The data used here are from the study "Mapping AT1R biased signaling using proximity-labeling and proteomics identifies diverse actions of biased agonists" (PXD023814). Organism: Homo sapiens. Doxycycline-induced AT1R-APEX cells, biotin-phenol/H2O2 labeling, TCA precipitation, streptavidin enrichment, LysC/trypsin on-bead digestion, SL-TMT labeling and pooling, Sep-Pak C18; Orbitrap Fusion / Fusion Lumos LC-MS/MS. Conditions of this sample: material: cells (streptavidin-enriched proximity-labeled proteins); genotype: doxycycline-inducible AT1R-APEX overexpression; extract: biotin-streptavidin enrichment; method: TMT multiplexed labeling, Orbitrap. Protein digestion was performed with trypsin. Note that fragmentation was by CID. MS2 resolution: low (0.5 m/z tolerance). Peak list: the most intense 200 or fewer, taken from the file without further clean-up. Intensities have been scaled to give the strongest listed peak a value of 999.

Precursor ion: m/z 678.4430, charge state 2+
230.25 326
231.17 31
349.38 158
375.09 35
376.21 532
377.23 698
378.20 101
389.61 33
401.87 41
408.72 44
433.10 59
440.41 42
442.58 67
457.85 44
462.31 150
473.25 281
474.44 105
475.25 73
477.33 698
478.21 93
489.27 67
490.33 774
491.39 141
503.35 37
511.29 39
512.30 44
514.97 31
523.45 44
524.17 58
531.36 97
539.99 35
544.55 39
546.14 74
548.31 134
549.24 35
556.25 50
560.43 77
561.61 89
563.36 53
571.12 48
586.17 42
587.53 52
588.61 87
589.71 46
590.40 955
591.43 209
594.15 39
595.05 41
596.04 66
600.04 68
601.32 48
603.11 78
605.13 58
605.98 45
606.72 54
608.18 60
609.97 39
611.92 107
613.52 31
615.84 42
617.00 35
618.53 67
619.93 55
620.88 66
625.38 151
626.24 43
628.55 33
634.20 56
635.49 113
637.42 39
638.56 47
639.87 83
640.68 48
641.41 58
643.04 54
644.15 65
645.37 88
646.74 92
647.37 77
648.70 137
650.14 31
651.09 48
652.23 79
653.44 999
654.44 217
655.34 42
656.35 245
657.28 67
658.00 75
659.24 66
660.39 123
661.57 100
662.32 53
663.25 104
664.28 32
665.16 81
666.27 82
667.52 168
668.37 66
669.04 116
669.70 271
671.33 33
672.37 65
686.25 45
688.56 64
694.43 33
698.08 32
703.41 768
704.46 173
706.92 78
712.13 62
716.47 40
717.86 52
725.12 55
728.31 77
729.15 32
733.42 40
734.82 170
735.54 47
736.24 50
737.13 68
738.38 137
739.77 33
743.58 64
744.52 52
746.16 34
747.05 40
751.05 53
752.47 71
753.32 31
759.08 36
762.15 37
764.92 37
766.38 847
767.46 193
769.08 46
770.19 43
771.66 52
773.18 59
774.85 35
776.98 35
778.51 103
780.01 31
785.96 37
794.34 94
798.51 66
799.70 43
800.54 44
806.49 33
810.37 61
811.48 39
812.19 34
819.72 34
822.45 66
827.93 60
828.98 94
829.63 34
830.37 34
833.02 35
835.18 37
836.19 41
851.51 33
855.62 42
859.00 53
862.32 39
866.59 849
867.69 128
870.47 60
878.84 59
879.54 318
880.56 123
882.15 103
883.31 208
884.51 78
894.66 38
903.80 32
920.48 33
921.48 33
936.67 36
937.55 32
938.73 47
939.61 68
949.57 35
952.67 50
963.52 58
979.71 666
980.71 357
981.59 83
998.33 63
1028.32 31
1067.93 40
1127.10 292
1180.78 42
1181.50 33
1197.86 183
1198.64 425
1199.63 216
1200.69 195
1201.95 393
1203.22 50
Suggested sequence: (tmt)-FLYIITK(tmt) 95%; alternatively (tmt)-FLYLLTK(tmt) 5%
I/L variants: identical fragment masses.
PTMs: a TMT 6/10/11-plex tag on the N-terminus and a TMT 6/10/11-plex tag on K7
Theoretical neutral mass: 1354.8630 Da
Precursor error: +6.2 ppm
Bond coverage: 6 of 6
Peak labels (top candidate):
349.38	a1
376.21	y1
377.23	b1
378.20	b1 M+1
462.31	a2
477.33	y2
478.21	y2 M+1
490.33	b2
491.39	b2 M+1
590.40	y3
591.43	y3 M+1
625.38	a3
653.44	b3
654.44	b3 M+1
669.70	parent-H2O 2+
703.41	y4
704.46	y4 M+1
766.38	b4
767.46	b4 M+1
866.59	y5
867.69	y5 M+1
879.54	b5
880.56	b5 M+1
979.71	y6
980.71	y6 M+1